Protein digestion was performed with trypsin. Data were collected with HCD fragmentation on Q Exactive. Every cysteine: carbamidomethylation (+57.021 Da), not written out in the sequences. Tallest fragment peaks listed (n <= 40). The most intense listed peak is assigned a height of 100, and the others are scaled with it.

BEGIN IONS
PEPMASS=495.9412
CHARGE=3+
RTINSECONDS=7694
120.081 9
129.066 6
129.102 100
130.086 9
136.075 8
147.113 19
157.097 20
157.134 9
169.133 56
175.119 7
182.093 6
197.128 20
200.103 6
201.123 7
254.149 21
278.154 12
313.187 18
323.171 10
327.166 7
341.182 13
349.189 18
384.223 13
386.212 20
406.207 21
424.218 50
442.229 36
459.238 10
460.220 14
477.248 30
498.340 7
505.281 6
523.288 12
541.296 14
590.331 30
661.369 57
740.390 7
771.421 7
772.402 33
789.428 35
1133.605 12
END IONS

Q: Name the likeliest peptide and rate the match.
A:
1) GVPVGSTVQAIQAMK 0.99

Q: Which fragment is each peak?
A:
129.102,a2
130.086,y1-NH3
147.113,y1
157.097,b2
169.133,int(VP-CO)
197.128,int(VP)
200.103,int(QA)
201.123,int(TV)
254.149,b3
278.154,y2
313.187,int(QAI)
341.182,int(PVGS)
349.189,y3
384.223,int(AIQA)
442.229,int(PVGST)
459.238,y4-H2O
460.220,y4-NH3
477.248,y4
541.296,int(PVGSTV)
590.331,y5
661.369,y6
772.402,y7-NH3
789.428,y7
1133.605,y11